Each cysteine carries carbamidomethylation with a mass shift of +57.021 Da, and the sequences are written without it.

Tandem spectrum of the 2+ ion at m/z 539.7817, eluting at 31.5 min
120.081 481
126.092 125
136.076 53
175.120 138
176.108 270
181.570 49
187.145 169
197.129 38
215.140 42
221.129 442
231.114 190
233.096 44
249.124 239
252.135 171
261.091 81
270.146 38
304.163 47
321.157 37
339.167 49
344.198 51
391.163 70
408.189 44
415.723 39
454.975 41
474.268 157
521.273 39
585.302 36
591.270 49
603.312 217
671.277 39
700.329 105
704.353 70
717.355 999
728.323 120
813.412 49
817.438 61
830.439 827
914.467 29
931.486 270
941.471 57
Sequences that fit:
1. FTINEK(+42.01)ER	very strong
Mods: acetylation on K6
Mass error: +3.1 ppm
Bonds covered: 7 of 7
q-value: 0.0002
Taxon: Saccharomyces cerevisiae
Order not shown by the fragments: none
Fragment ions: y1 +R 175.12, y2 +E 304.16, y3 +K(+42.01) 474.27, y4 +E 603.31, y5 +N 717.36, y6 +I 830.44, y6^2 415.72, y7 +T 931.49, b2 +FT 249.12, y4-H2O 585.30, y5-NH3 700.33, y6-NH3 813.41, y7-NH3 914.47, b2-H2O 231.11, b3-H2O 344.20, a2 221.13, int. TI-CO 187.15, int. TI-H2O 197.13, int. TI 215.14, imm F 120.08, imm K(ac)-NH3 126.09

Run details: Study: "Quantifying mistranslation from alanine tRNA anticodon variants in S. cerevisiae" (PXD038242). Species sampled: Saccharomyces cerevisiae. Conditions of this sample: material: cells; medium: medium lacking leucine and uracil. Digestion: trypsin. Instrument: Orbitrap Eclipse, HCD.